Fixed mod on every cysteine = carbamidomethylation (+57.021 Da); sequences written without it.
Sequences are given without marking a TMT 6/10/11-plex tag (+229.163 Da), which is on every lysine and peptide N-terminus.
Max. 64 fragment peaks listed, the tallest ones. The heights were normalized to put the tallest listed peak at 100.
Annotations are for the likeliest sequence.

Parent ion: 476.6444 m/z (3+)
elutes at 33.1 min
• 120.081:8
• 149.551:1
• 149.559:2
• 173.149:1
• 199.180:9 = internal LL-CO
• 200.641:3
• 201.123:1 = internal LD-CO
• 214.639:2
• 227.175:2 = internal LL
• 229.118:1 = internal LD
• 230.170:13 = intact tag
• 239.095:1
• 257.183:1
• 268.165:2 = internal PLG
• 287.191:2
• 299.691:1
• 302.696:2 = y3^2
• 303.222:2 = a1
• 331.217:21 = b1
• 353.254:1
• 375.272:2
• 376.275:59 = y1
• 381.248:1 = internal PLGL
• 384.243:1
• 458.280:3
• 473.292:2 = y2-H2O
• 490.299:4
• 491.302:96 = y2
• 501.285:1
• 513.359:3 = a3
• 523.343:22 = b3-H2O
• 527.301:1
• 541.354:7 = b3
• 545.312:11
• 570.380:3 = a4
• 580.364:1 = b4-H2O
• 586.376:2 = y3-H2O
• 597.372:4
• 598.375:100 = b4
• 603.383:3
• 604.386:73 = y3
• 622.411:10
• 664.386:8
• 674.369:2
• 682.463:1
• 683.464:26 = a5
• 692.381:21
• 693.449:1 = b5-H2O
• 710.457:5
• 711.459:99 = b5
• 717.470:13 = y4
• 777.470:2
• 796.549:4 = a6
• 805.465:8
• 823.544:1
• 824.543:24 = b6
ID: TPLGLLLDK
Match probability: 0.99
Alternative assignments: n/a
Modified residues: only the fixed ones
Monoisotopic mass: 1426.9165 Da
Bonds covered: 7 of 8
Protein match: Alanine--tRNA ligase (ALA1, G0SF58)
Location: 667-675
Taxon: Chaetomium thermophilum
Observed mass: 1426.911 Da
Order not shown by the fragments: P2-L3
Probable co-eluting peptide: IDSFIVFK [z=3] - b2 (458.280) | b3 (545.312) | y3 (622.411) | b4 (692.381) | b5 (805.465)

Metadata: Taxonomy: Thermochaetoides thermophila. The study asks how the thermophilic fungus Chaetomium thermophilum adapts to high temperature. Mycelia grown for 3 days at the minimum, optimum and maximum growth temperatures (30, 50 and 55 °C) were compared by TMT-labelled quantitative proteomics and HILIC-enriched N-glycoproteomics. Recorded for this sample: strain: CGMCC 3.17990; material: mycelium; medium: CCM medium; time: 3 days growth; temperature: 30, 50 and 55 °C mixed in one TMT set; fraction: 4. The digest was prepared with trypsin. The fragmentation method was HCD, and the measurements were made on Q Exactive Plus.